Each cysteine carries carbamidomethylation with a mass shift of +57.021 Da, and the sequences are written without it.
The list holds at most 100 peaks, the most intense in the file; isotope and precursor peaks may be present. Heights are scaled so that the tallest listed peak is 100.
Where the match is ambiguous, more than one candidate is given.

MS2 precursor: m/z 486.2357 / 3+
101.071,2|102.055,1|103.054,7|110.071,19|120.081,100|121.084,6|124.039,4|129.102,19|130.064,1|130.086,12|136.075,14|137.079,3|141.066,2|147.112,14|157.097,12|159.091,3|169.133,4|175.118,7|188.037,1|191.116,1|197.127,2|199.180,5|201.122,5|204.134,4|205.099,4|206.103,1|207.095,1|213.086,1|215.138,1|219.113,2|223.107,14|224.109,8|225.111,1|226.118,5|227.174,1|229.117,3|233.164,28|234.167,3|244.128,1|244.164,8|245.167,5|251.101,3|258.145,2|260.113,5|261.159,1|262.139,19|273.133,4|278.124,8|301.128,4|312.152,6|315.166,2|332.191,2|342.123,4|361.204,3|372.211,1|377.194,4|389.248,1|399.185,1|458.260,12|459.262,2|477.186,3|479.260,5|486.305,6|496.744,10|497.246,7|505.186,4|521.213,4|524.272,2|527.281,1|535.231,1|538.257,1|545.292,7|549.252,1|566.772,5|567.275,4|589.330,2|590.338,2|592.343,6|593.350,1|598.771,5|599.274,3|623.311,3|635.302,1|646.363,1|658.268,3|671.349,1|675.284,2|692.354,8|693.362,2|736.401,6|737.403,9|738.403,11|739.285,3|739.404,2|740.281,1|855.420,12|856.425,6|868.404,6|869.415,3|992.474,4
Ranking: {"FIGM[+15.9949]HYFSPVDK": "almost certain"}
Calculated monoisotopic mass: 1455.6857 Da | Precursor mass error: -0.3 ppm | Explained intensity: 61% | Backbone bonds with an ion: 9 of 11 | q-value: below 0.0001 | Protein match: enoyl-CoA hydratase (MEDL_21747, A0A8S3RDS9) | Residues whose order the peaks leave open: F1-I2, G3-M4
Annotation: 110.071: imm H, 120.081: imm F, 121.084: imm F isotope, 129.102: y1-H2O+, 130.086: y1-NH3+, 136.075: imm Y, 137.079: imm Y isotope, 147.112: y1+, 169.133: internal PV-CO, 197.127: internal PV, 233.164: a2+, 234.167: a2+ isotope, 244.128: y2-H2O+, 261.159: b2+, 262.139: y2+, 273.133: internal HY-CO, 301.128: internal HY, 312.152: internal PVD, 342.123: internal GM[+15.9949]H, 361.204: y3+, 399.185: internal SPVD, 458.260: y4+, 459.262: y4+ isotope, 496.744: y8++, 497.246: y8++ isotope, 505.186: internal GM[+15.9949]HY, 527.281: y5-H2O+, 535.231: internal HYFS, 545.292: y5+, 566.772: y10-CH4SO++, 567.275: y10-CH4SO++ isotope, 598.771: y10++, 599.274: y10++ isotope, 692.354: y6+, 693.362: y6+ isotope, 855.420: y7+, 856.425: y7+ isotope, 992.474: y8+

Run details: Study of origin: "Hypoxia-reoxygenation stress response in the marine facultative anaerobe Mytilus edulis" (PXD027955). Sample: Mytilus edulis. Digestion of the proteins employed trypsin. Instrument of acquisition: Q Exactive.